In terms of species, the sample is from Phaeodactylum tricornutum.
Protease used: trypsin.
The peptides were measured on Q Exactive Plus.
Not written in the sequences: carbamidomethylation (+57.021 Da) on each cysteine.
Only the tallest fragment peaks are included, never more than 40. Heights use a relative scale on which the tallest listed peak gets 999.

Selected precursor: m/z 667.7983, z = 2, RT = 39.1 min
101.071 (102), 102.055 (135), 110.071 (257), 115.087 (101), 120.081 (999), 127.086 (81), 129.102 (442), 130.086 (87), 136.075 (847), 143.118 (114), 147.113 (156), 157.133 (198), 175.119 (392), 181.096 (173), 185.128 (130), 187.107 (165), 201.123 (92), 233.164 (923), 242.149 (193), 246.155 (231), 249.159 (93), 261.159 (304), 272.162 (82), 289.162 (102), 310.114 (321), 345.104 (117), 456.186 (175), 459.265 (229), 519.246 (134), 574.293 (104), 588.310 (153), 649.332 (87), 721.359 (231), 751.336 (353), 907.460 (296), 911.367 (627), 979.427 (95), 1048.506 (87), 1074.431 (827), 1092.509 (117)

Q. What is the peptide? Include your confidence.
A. FLYCM(diox)EGINR (prob. 90%)

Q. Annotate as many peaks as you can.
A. 102.055 (immonium E); 120.081 (immonium F); 136.075 (immonium Y); 175.119 (y1); 233.164 (a2); 261.159 (b2); 289.162 (y2); 456.186 (y7²⁺); 459.265 (y4); 588.310 (y5); 751.336 (y6); 911.367 (y7); 1074.431 (y8)